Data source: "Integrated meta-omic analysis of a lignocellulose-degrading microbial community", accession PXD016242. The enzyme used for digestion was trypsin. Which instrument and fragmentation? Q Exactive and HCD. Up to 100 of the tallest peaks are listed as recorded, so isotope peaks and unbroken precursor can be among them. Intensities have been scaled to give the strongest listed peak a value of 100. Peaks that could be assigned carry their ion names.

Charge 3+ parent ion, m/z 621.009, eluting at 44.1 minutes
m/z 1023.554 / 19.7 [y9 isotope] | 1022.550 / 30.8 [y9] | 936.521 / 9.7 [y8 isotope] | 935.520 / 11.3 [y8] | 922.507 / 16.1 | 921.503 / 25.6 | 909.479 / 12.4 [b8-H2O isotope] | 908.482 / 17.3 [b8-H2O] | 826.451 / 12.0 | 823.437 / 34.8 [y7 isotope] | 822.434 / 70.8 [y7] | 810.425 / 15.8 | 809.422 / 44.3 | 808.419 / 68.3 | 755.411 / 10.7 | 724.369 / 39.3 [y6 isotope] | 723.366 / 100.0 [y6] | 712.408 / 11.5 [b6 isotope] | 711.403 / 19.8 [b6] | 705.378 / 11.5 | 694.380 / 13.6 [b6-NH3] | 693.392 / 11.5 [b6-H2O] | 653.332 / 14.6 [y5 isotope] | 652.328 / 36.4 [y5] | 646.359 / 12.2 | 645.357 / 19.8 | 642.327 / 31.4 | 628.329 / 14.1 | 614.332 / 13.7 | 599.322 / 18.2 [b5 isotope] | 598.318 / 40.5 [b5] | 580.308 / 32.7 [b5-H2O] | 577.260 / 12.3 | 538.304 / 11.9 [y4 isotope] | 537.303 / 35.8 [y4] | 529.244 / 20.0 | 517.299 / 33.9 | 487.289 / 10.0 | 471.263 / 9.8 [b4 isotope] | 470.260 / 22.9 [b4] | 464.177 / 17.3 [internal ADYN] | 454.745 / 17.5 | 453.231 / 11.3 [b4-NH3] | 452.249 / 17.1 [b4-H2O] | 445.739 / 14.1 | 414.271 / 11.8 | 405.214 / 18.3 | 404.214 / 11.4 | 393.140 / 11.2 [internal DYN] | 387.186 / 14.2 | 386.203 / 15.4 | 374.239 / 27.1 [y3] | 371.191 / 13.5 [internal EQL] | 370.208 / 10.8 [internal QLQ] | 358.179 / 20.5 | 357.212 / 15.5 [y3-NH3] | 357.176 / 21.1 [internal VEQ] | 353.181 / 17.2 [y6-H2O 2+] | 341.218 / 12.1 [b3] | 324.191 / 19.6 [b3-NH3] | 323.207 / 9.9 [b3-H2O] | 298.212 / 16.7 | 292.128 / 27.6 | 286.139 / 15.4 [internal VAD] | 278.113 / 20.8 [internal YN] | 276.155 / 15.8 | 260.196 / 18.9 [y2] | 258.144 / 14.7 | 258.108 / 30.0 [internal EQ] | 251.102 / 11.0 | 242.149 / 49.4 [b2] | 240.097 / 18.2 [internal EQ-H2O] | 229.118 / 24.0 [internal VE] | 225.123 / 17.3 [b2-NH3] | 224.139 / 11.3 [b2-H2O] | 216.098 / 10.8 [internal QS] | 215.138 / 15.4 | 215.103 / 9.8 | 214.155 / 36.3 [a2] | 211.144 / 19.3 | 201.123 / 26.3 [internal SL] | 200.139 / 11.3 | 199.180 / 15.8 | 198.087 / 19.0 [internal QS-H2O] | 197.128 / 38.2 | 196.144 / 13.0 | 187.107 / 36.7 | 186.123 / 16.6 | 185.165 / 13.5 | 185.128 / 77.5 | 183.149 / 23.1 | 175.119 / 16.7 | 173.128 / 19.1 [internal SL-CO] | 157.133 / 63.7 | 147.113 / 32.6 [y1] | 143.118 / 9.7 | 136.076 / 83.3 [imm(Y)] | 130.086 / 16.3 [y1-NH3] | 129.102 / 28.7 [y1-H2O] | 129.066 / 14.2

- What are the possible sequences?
  QIVEQLQSLVADYNLK (firm, 99%)